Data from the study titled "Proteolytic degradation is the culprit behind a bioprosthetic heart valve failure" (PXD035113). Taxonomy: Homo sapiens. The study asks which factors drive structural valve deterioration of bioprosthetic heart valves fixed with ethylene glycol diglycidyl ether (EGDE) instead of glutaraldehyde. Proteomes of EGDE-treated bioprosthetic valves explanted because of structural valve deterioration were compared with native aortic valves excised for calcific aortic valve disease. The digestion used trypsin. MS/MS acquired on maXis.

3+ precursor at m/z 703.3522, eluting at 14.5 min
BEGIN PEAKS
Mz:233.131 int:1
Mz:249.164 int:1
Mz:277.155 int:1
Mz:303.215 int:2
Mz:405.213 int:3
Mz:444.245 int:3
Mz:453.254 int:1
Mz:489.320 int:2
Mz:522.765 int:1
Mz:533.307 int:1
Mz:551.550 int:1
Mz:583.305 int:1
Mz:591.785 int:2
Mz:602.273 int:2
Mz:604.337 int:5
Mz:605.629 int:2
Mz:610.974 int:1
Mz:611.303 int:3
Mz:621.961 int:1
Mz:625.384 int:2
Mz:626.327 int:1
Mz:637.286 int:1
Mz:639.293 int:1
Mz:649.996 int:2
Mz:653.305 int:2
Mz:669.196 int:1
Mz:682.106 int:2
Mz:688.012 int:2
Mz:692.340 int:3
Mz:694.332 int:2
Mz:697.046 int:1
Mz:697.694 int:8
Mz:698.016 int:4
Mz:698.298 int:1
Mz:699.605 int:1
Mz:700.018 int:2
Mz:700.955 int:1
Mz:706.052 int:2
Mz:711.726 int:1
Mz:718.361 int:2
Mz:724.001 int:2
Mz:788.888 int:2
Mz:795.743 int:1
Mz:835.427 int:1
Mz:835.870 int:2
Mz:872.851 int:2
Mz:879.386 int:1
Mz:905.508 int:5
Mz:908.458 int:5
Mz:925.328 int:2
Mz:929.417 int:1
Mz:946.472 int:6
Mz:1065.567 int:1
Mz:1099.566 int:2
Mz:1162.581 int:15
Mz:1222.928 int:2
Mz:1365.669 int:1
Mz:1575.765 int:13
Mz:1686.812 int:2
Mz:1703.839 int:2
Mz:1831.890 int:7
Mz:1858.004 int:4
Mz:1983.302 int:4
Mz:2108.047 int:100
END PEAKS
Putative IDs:
#1 YIQKPDNSPC(cam)SITDSVKR (confidence 0.90)
Mods: carbamidomethylation on C10; Monoisotopic mass: 2107.0368 Da; Precursor error: -1.0 ppm; Share of listed intensity explained: 66%; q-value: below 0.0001; From protein: Target of Nesh-SH3 (ABI3BP, Q7Z7G0); Protein positions: 798-815; Observed mass: 2107.035 Da; Order not fixed by the main ion series: Y1-I2, P5-S8, P9-C10, S11-T13, S15-V16, K17-R18
Matched peaks: 249.164 a2 | 277.155 b2 | 303.215 y2 | 405.213 b3 | 444.245 y8-H2O++ | 453.254 y8++ | 489.320 y4 | 533.307 b4 | 602.273 b10++ | 604.337 y5 | 611.303 y16+++ | 637.286 b11-NH3++ | 905.508 y8 | 946.472 b8 | 1162.581 y10 | 1575.765 y14 | 1686.812 y15-NH3 | 1703.839 y15 | 1831.890 y16 | 2108.047 precursor